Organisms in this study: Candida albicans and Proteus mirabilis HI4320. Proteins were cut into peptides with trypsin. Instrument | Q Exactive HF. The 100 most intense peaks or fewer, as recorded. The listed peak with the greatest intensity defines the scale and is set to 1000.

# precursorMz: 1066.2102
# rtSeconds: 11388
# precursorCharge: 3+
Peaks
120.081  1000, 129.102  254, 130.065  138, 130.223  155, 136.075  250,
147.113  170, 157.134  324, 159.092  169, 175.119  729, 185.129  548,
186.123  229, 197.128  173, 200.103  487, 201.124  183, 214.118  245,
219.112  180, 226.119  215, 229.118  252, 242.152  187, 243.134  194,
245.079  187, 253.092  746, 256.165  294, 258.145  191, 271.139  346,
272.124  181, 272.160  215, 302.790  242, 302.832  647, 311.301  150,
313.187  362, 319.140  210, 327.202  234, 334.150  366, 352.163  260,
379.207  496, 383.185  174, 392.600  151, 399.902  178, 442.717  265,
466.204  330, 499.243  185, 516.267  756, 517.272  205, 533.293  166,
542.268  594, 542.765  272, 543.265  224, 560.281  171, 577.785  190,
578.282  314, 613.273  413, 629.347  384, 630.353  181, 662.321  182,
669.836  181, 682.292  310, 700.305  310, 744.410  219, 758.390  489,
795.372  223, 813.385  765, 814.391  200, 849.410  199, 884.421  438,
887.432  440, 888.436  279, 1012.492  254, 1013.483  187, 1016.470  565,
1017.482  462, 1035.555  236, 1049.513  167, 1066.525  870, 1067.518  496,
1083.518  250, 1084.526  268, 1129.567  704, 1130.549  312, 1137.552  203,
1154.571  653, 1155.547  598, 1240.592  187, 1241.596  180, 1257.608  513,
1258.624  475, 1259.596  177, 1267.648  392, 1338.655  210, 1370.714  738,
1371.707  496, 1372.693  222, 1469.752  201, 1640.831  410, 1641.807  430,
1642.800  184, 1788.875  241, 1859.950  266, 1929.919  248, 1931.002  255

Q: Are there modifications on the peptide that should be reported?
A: No modifications to list.

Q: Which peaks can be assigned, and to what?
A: imm F at 120.081, internal LA-CO at 157.134, y1 at 175.119, internal LA at 185.129, internal VN-CO at 186.123, internal AQ at 200.103, internal SL at 201.124, internal VN at 214.118, internal AF at 219.112, internal IE at 243.134, b2 at 253.092, internal AAI at 256.165, internal AQA at 271.139, internal SLA at 272.160, internal LAQ at 313.187, internal FGN at 319.140, internal NVL at 327.202, b3-H2O at 334.150, b3 at 352.163, y3 at 379.207, b8++ at 442.717, b4 at 466.204, y4-NH3 at 499.243, y4 at 516.267, y4 isotope at 517.272, b10++ at 542.268, b10++ isotope at 542.765, b10++ 2nd isotope at 543.265, b11++ at 577.785, b5 at 613.273, y5 at 629.347, y5 isotope at 630.353, b13++ at 669.836, b6-H2O at 682.292, b6 at 700.305, y6 at 758.390, b7-H2O at 795.372, b7 at 813.385, b7 isotope at 814.391, b8 at 884.421, y7 at 887.432, y7 isotope at 888.436, b9 at 1012.492, y8 at 1016.470, y8 isotope at 1017.482, b10 at 1083.518, b10 isotope at 1084.526, y9 at 1129.567, b11-NH3 at 1137.552, b11 at 1154.571, y10-NH3 at 1240.592, y10-NH3 isotope at 1241.596, y10 at 1257.608, b12 at 1267.648, b13 at 1338.655, y11 at 1370.714, y11 isotope at 1371.707, y12 at 1469.752, y14 at 1640.831

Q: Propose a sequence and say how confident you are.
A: HDVNFSLAQAAIAAFGNVLQIEEEIHGFR
How sure: 0.99

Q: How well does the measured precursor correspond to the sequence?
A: With a calculated m/z of 1066.2107, the error comes to -0.4 ppm.

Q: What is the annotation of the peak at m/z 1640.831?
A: The identity of the m/z 1640.831 peak is y14: the last 14 residues (GNVLQIEEEIHGFR), charge 1+.

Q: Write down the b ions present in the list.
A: b2, b3, b4, b5, b6, b7, b8, b9, b10, b11, b12 and b13.